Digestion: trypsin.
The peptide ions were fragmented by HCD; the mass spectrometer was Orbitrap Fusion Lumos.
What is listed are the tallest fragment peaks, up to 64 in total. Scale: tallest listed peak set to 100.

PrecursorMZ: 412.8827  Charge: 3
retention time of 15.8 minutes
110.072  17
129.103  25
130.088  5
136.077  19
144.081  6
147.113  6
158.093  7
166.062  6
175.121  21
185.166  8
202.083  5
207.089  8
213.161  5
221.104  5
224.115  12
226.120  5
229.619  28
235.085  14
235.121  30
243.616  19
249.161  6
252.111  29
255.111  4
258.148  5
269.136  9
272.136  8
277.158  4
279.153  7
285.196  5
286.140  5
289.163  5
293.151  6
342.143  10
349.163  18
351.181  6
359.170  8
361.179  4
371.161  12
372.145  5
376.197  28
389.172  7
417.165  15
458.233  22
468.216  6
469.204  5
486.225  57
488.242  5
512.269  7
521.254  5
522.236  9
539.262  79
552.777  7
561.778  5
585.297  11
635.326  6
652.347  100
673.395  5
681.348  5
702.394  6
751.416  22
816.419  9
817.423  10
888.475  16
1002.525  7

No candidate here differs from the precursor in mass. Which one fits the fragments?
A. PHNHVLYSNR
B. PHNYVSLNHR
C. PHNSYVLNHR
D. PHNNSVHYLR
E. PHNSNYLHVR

It's A: PHNHVLYSNR. b and y ions that find a matching peak: 14 for A, 5 for B, 5 for C, 5 for D and 5 for E.

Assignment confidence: 99%
Fragment assignments:
H immonium	110.072
Y immonium	136.077
y1-NH3	158.093
y1	175.121
int(VL-CO)	185.166
int(SN)	202.083
int(VL)	213.161
int(HN-CO)	224.115
b2	235.121
b4^2	243.616
int(LY-CO)	249.161
int(HN)	252.111
y2-NH3	272.136
int(LY)	277.158
y2	289.163
b5^2	293.151
b3	349.163
int(NHV)	351.181
y3-NH3	359.170
y3	376.197
int(HNH)	389.172
a4	458.233
b4-H2O	468.216
b4	486.225
int(HNHV)	488.242
y4-H2O	521.254
y4-NH3	522.236
y4	539.262
y9-NH3^2	561.778
b5	585.297
y5-NH3	635.326
y5	652.347
b6-NH3	681.348
y6	751.416
y7	888.475
y8	1002.525